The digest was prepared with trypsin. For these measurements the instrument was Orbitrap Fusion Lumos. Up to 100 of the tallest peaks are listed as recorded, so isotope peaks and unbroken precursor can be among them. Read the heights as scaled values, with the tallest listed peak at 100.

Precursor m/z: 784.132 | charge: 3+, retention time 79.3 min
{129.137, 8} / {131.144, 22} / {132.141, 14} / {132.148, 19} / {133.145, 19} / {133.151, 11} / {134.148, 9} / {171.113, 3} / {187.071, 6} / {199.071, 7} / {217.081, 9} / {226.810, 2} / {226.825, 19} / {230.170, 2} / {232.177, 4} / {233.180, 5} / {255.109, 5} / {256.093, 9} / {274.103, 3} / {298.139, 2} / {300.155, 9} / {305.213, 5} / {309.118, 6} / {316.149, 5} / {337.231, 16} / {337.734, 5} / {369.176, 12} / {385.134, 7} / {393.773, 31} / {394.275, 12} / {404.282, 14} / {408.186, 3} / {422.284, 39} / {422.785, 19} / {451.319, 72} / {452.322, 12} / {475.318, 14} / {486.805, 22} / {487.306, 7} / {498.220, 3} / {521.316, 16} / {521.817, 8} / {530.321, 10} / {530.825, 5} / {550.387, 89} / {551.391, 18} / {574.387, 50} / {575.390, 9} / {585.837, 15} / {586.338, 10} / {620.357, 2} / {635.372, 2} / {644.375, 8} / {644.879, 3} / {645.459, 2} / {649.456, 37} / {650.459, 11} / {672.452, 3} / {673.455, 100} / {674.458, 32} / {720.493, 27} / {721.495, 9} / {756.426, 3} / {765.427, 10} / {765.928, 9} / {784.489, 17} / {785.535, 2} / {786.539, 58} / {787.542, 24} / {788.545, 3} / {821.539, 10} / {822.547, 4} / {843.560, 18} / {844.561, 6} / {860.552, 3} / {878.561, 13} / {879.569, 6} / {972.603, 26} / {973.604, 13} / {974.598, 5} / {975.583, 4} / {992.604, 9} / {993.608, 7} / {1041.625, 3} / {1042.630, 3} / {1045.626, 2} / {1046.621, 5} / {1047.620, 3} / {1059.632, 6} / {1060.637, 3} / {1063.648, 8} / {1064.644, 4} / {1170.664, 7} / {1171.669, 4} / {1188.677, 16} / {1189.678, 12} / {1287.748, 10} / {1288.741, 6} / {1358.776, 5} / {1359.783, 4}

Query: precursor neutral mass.
Evaluating 3 × (m/z − 1.00728) gives 2349.374 Da.

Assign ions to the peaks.
451.319 = y1 +K(tmtpro), 550.387 = y2 +V, 649.456 = y3 +V, 720.493 = y4 +A, 821.539 = y5 +T, 878.561 = y6 +G, 992.604 = y7 +N, 1063.648 = y8 +A, 404.282 = b1 +(tmtpro)-V, 475.318 = b2 +A, 574.387 = b3 +V, 673.455 = b4 +V, 786.539 = b5 +L, 843.560 = b6 +G, 972.603 = b7 +E, 1059.632 = b8 +S, 1188.677 = b9 +E, 1287.748 = b10 +V, 1358.776 = b11 +A, 860.552 = y6-H2O, 975.583 = y7-NH3, 1045.626 = y8-H2O, 1046.621 = y8-NH3, 1041.625 = b8-H2O, 1170.664 = b9-H2O, 645.459 = a4, 171.113 = int. AV, 187.071 = int. GE, 199.071 = int. ES-H2O, 217.081 = int. ES, 256.093 = int. GES-H2O, 274.103 = int. GES, 298.139 = int. SEV-H2O, 300.155 = int. LGE, 316.149 = int. SEV, 305.213 = cleaved tag, 129.137 = reporter, 131.144 = reporter, 132.141 = reporter, 132.148 = reporter, 133.145 = reporter, 133.151 = reporter, 134.148 = reporter, 452.322 = y1 M+1, 551.391 = y2 M+1, 575.390 = b3 M+1, 650.459 = y3 M+1, 674.458 = b4 M+1, 721.495 = y4 M+1, 787.542 = b5 M+1, 788.545 = b5 M+2, 822.547 = y5 M+1, 844.561 = b6 M+1, 879.569 = y6 M+1, 973.604 = b7 M+1, 993.608 = y7 M+1, 1042.630 = b8-H2O M+1, 1047.620 = y8-NH3 M+1, 1060.637 = b8 M+1, 1064.644 = y8 M+1, 1171.669 = b9-H2O M+1, 1189.678 = b9 M+1, 1288.741 = b10 M+1, 1359.783 = b11 M+1

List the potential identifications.
(tmtpro)-VAVVLGESEVANGTAVVK(tmtpro) (prob. 99%)